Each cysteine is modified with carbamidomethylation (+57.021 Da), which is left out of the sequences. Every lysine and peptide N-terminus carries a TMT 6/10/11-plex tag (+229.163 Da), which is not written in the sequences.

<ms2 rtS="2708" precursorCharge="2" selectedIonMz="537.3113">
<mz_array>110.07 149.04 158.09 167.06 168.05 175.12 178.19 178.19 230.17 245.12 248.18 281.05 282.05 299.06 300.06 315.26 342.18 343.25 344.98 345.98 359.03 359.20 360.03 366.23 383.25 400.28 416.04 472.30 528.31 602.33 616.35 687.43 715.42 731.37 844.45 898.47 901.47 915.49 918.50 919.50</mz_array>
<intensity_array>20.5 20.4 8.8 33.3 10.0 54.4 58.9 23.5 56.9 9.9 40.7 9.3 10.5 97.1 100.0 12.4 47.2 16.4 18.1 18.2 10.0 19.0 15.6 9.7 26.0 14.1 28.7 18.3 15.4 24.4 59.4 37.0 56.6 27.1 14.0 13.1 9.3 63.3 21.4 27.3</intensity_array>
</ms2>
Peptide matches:
1. LESGVPSR	0.99
Formula: C43[13C]4H81N12[15N]O15 | Precursor mass error: +0.1 ppm | Matched intensity: 39% | Cleavages seen: 5 of 7 | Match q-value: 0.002 | Termini: one end was not made by the enzyme
Annotation: 616.35 is b4, 230.17 is tag ion, 715.42 is b5, 175.12 is y1, 342.18 is y3-NH3, 687.43 is a5, 731.37 is y7, 602.33 is y6, 359.20 is y3, 472.30 is b2, 343.25 is b1, 528.31 is prec-H2O++, 315.26 is a1, 245.12 is y2-NH3, 158.09 is y1-NH3

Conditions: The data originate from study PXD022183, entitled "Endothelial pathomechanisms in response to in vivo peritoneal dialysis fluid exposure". Sample organism: Homo sapiens. Cleaved with trypsin. Tandem mass spectra were obtained on Q Exactive by means of HCD fragmentation.